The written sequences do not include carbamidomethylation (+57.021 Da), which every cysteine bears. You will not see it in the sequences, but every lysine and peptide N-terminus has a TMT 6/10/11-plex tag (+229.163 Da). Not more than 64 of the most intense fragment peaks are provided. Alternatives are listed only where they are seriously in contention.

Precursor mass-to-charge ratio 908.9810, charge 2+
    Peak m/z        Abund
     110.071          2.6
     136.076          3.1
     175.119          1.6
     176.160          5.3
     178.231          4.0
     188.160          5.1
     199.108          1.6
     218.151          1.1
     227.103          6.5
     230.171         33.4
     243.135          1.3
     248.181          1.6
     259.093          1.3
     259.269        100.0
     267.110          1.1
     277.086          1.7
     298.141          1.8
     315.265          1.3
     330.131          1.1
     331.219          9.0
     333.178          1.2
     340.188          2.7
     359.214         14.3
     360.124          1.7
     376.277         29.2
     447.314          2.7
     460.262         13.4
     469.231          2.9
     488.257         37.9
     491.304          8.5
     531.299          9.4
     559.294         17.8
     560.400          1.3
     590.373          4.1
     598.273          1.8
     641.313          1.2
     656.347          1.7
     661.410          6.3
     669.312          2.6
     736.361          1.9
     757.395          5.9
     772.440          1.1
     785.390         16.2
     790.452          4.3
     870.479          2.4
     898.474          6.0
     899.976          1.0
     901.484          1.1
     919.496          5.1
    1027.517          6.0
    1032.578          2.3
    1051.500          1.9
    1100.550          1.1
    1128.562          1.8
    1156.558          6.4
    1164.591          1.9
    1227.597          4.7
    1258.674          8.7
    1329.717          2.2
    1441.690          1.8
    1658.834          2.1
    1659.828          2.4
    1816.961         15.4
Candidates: {"EEAPEIEEAVDK": "confident, 99%"}
Molecular formula: C73[13C]8H131N15[15N]2O29
Backbone bonds with an ion: 11 of 11
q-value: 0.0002
Measured neutral mass: 1815.947 Da
Residues whose order the peaks leave open: none
Peak annotations: 376.277 [y1], 491.304 [y2], 590.373 [y3], 661.410 [y4], 790.452 [y5], 919.496 [y6], 1032.578 [y7], 1258.674 [y9], 1329.717 [y10], 359.214 [b1], 488.257 [b2], 559.294 [b3], 656.347 [b4], 785.390 [b5], 898.474 [b6], 1027.517 [b7], 1156.558 [b8], 1227.597 [b9], 1441.690 [b11], 772.440 [y5-H2O], 901.484 [y6-H2O], 331.219 [a1], 460.262 [a2], 531.299 [a3], 757.395 [a5], 870.479 [a6], 1128.562 [a8], 899.976 [precursor-H2O(2+)], 1816.961 [precursor], 199.108 [internal PE-CO], 227.103 [internal PE], 243.135 [internal EI], 259.093 [internal EE], 298.141 [internal EAP], 330.131 [internal EEA], 340.188 [internal PEI], 469.231 [internal PEIE], 598.273 [internal PEIEE], 669.312 [internal PEIEEA], 230.171 [tag ion]

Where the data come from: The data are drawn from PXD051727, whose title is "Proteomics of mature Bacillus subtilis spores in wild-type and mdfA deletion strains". This sample is of Bacillus subtilis PY79 origin. Sample conditions: strain: PY79; material: mature spores; extract: high pH reversed-phase peptide fraction; fraction: 1. Proteins were digested with trypsin. Spectra were acquired on Orbitrap Fusion.